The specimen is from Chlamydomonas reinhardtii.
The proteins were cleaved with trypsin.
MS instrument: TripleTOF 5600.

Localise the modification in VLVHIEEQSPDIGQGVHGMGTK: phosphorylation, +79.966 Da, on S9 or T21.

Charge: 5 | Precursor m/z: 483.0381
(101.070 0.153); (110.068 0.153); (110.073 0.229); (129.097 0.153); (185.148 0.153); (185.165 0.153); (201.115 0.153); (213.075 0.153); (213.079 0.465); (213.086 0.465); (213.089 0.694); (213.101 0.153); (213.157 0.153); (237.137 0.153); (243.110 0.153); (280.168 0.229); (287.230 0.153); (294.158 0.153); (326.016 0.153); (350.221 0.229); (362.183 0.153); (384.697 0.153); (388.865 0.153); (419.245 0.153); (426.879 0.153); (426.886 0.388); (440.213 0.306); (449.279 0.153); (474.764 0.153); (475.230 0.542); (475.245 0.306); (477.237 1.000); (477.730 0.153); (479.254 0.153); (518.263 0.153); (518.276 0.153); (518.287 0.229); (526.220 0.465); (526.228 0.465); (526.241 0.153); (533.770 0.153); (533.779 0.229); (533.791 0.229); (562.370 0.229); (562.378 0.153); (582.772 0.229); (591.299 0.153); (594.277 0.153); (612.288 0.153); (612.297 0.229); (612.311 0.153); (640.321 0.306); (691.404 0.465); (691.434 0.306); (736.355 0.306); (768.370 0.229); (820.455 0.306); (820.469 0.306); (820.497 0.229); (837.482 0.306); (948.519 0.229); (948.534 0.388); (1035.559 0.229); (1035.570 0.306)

The modification is placed on T21, which gives VLVHIEEQSPDIGQGVHGMGT[Phospho]K. y10++ at 526.220, y11++ at 582.772 and b9+ at 1035.559: consistent with T21, not with S9.

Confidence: high, 99%
Assignments: imm Q = 101.070 | imm H = 110.073 | a2+ = 185.165 | b2+ = 213.157 | internal GQG = 243.110 | internal GVH = 294.158 | y8-H3PO4++ = 384.697 | b4+ = 449.279 | b8++ = 474.764 | y5-H3PO4+ = 475.230 | y10-H3PO4++ = 477.237 | b9++ = 518.276 | y10++ = 526.220 | y11-H3PO4++ = 533.779 | b5+ = 562.370 | y11++ = 582.772 | y12-H3PO4++ = 591.299 | y6-H3PO4+ = 612.288 | b6+ = 691.404 | y8-H3PO4+ = 768.370 | b7+ = 820.455 | b8+ = 948.519 | b9+ = 1035.559